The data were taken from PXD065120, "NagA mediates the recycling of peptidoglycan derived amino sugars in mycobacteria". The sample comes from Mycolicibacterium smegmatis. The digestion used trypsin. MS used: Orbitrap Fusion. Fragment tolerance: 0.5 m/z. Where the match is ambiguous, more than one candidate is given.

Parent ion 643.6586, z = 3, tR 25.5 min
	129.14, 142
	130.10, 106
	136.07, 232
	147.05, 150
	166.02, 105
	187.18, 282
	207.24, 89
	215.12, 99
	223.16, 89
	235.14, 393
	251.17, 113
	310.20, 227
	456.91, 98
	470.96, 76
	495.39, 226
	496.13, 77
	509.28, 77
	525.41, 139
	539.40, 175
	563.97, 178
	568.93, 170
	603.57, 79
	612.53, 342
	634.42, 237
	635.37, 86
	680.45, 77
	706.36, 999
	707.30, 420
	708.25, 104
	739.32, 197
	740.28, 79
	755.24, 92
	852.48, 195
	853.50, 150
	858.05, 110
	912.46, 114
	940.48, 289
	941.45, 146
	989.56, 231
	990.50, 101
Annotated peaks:
  147.05 y(1) +K
  310.20 y(2) +Y
  509.28 y(4) +AQ
  739.32 y(6) +TE
  852.48 y(7) +I
  989.56 y(8) +H
  495.39 y(8)^2+
  563.97 y(9)^2+ +H
  612.53 y(10)^2+ +P
  858.05 y(14)^2+
  215.12 b(2) +TL
  706.36 b(6)
  940.48 b(8) +PH
  470.96 b(8)^2+
  539.40 b(9)^2+ +H
  129.14 y(1)-H2O
  187.18 a(2)
  136.07 imm(Y)
  707.30 b(6) M+1
  740.28 y(6) M+1
  941.45 b(8) M+1
  990.50 y(8) M+1
Leading candidate: TLYGRDPHHITEAQYK (99%)
Modified residues: none; Molecular formula: C86H129N25O26; Theoretical neutral mass: 1927.9541 Da; Matched intensity: 68%; Backbone bonds with an ion: 9 of 15; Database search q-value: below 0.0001; Source protein: Imidazoleglycerol-phosphate dehydratase (hisB, A0QX83); Precursor neutral mass: 1927.954 Da